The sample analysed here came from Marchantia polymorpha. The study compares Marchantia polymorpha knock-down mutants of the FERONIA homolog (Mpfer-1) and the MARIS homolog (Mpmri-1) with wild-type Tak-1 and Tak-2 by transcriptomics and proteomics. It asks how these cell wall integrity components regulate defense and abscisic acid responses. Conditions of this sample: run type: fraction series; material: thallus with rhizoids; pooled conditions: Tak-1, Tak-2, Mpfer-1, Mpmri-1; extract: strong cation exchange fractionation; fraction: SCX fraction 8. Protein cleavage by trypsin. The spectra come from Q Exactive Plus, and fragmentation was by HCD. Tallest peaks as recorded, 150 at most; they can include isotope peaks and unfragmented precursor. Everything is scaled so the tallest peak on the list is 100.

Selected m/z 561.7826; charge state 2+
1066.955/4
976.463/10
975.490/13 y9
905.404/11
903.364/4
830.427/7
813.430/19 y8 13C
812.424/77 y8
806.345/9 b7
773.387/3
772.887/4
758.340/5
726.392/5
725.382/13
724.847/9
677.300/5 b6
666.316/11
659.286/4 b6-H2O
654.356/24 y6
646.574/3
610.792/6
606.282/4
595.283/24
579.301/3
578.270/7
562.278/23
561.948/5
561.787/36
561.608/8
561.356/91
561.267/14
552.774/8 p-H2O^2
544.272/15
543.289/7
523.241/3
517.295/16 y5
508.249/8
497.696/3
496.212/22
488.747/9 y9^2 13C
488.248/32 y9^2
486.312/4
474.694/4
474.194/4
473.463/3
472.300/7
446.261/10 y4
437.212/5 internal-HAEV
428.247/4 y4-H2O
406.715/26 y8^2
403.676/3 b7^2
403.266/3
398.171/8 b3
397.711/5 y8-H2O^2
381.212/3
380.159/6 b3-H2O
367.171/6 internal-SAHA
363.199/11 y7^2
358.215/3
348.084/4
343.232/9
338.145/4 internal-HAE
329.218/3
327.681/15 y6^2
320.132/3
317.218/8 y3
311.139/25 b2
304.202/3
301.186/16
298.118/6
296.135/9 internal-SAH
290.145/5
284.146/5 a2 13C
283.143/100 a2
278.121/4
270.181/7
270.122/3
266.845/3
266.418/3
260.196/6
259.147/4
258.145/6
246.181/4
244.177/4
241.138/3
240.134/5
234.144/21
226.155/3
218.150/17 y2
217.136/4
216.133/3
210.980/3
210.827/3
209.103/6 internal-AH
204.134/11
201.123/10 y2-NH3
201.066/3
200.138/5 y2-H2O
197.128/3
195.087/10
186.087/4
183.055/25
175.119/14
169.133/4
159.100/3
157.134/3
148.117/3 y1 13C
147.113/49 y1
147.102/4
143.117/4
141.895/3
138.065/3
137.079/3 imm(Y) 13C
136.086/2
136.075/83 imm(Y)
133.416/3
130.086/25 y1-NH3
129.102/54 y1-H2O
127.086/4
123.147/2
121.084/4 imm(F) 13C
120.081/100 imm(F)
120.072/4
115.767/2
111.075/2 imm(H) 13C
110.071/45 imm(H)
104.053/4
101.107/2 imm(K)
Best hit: FYSAHAEVAK (0.99)
Modified residues: none; Molecular formula: C52H75N13O15; Share of listed intensity explained: 57%; Bonds covered: 9 of 9; Protein match: SMP-30/Gluconolactonase/LRE-like region domain-containing protein (AXG93_4034s1000, A0A176WNF5); Residues: 12-21; Neutral mass: 1121.551 Da